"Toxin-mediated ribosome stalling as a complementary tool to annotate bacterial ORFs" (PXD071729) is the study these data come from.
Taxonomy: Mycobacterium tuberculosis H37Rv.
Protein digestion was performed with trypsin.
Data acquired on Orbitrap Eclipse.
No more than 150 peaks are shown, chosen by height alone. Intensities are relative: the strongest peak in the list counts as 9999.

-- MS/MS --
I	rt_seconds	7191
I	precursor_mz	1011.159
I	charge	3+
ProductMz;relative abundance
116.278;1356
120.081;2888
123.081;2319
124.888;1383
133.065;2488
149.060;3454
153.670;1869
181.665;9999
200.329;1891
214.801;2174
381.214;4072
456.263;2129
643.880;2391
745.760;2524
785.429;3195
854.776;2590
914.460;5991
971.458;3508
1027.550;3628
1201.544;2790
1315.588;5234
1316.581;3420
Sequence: LEADHEYLTEGGVFTNDLIETW[+3.9949]ISFK
Confidence in the match: 40%
Fragment ions:
914.460	y7
1315.588	b12
381.214	y3
1027.550	y8
971.458	b8
1316.581	b12+i
785.429	y6
120.081	F immonium
1201.544	b10